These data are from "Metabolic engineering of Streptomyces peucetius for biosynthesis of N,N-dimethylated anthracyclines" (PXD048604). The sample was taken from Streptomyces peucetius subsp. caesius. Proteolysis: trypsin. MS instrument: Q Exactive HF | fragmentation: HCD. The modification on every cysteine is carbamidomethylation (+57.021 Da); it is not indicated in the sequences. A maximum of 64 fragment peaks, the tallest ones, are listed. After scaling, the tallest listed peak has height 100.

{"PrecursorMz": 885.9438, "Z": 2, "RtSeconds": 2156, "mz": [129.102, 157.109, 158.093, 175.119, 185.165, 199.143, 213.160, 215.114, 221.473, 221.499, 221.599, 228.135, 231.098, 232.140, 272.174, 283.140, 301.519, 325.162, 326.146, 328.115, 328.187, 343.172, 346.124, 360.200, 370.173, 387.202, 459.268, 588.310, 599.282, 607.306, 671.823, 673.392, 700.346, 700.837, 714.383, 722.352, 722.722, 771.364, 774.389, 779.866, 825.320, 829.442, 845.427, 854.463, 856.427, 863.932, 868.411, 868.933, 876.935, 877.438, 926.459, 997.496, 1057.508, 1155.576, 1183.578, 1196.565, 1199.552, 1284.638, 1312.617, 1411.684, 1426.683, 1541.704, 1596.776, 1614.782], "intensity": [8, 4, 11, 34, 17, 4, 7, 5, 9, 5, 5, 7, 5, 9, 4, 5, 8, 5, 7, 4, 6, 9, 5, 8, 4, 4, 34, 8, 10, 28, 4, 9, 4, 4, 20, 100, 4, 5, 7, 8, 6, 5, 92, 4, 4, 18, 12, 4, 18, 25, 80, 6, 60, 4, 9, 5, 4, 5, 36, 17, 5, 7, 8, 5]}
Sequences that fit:
1. VLDTERPDAWEVQGR: secure
Elemental formula: C76H119N23O26; Calculated mass: 1769.8697 Da; Intensity explained: 81%; Backbone bonds with an ion: 12 of 14; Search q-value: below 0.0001; From protein: Large ribosomal subunit assembly factor BipA (typA, A0ABY6IB10)
Fragment annotation:
175.12	y1
232.14	y2
360.20	y3
459.27	y4
588.31	y5
774.39	y6
845.43	y7
1057.51	y9
607.31	y10++
671.82	y11++
722.35	y12++
779.87	y13++
213.16	b2
328.19	b3
714.38	b6
926.46	b8
997.50	b9
1183.58	b10
1312.62	b11
1411.68	b12
1596.78	b14
157.11	y1-H2O
158.09	y1-NH3
215.11	y2-NH3
343.17	y3-NH3
1426.68	y12-NH3
1541.70	y13-NH3
185.17	a2
1155.58	a10
876.94	precursor-H2O++
877.44	precursor-NH3++
228.14	int VQ
231.10	int TE
328.12	int DTE-H2O
346.12	int DTE
387.20	int TER